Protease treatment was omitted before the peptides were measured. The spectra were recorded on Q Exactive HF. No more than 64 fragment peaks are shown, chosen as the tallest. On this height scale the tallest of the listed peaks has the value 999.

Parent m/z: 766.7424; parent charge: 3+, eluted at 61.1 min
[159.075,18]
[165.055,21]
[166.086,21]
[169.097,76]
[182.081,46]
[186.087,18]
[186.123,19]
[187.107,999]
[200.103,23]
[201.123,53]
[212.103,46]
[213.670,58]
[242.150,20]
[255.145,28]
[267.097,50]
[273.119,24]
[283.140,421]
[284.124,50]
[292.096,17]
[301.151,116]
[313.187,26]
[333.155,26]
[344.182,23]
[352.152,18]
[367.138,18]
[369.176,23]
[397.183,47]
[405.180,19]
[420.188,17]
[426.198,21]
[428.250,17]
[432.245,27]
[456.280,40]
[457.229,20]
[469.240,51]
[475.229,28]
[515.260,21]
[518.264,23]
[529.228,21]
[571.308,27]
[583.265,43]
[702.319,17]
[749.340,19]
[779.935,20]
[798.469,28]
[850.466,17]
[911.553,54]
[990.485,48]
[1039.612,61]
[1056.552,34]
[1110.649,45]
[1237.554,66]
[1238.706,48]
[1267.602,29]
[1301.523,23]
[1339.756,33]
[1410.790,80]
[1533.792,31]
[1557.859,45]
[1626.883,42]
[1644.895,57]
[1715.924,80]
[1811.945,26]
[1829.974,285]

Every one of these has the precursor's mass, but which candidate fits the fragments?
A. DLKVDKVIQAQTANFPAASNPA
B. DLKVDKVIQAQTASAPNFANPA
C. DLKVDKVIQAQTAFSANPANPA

C fits best. b and y ions matched in the spectrum: 12 for A, 12 for B and 17 for C.

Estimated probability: 0.99
Peak annotations: 187.107 [y2], 301.151 [y3], 469.240 [y5], 456.280 [b4], 571.308 [b5], 798.469 [b7], 911.553 [b8], 1039.612 [b9], 1110.649 [b10], 1238.706 [b11], 1339.756 [b12], 1410.790 [b13], 1557.859 [b14], 1644.895 [b15], 1715.924 [b16], 1829.974 [b17], 1056.552 [b20(2+)], 169.097 [y2-H2O], 283.140 [y3-H2O], 284.124 [y3-NH3], 1626.883 [b15-H2O], 1811.945 [b17-H2O], 201.123 [a2], 159.075 [internal SA], 186.087 [internal AN], 200.103 [internal QA], 212.103 [internal NP], 242.150 [internal IQ], 273.119 [internal SAN], 313.187 [internal IQA], 397.183 [internal NPAN], 420.188 [internal FSAN]